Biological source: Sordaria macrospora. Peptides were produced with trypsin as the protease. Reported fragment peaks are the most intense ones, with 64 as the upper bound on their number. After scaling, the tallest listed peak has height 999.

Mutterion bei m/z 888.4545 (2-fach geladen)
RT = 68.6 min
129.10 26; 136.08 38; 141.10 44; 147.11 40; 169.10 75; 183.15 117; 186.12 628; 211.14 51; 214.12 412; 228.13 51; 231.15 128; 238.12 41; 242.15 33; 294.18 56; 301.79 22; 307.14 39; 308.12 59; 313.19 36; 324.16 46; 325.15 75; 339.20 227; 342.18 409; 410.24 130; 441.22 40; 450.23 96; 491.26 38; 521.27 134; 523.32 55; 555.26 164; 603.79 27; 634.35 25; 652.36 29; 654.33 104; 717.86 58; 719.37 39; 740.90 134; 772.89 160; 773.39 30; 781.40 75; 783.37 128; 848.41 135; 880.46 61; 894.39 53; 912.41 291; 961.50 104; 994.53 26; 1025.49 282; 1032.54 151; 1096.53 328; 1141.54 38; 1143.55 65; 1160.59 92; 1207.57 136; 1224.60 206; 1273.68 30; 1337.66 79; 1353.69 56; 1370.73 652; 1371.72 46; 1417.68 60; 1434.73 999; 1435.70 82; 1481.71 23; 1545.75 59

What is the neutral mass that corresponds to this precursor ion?
That works out to 1774.894 Da: (m/z − 1.00728) × 2.

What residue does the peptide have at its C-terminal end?
That is lysine (K).

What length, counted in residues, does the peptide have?
Length: 15 residues.

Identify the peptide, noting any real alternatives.
* NVQPIQAIEEVNM(+15.99)FK | very high, 99%

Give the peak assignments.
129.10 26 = y1-H2O; 136.08 38 = unassigned; 141.10 44 = unassigned; 147.11 40 = y1; 169.10 75 = unassigned; 183.15 117 = internal-PI-CO; 186.12 628 = a2; 211.14 51 = internal-PI; 214.12 412 = b2; 228.13 51 = internal-VQ; 231.15 128 = unassigned; 238.12 41 = unassigned; 242.15 33 = internal-IQ; 294.18 56 = y2; 301.79 22 = unassigned; 307.14 39 = unassigned; 308.12 59 = unassigned; 313.19 36 = internal-IQA; 324.16 46 = b3-H2O; 325.15 75 = b3-NH3; 339.20 227 = internal-QPI; 342.18 409 = b3; 410.24 130 = internal-PIQA; 441.22 40 = y3; 450.23 96 = unassigned; 491.26 38 = y4-CH4SO; 521.27 134 = unassigned; 523.32 55 = internal-PIQAI; 555.26 164 = y4; 603.79 27 = y10-H2O++; 634.35 25 = unassigned; 652.36 29 = unassigned; 654.33 104 = y5; 717.86 58 = y12++; 719.37 39 = y6-CH4SO; 740.90 134 = unassigned; 772.89 160 = y13-H2O++; 773.39 30 = y13-NH3++; 781.40 75 = unassigned; 783.37 128 = y6; 848.41 135 = y7-CH4SO; 880.46 61 = unassigned; 894.39 53 = y7-H2O; 912.41 291 = y7; 961.50 104 = y8-CH4SO; 994.53 26 = unassigned; 1025.49 282 = y8; 1032.54 151 = y9-CH4SO; 1096.53 328 = y9; 1141.54 38 = unassigned; 1143.55 65 = unassigned; 1160.59 92 = y10-CH4SO; 1207.57 136 = y10-NH3; 1224.60 206 = y10; 1273.68 30 = y11-CH4SO; 1337.66 79 = y11; 1353.69 56 = unassigned; 1370.73 652 = y12-CH4SO; 1371.72 46 = unassigned; 1417.68 60 = unassigned; 1434.73 999 = y12; 1435.70 82 = unassigned; 1481.71 23 = unassigned; 1545.75 59 = y13-NH3

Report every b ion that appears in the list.
b2 and b3.

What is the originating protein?
Nascent polypeptide-associated complex subunit beta (SMACR_02877, A0A8S8ZTW5), residues 54 to 68.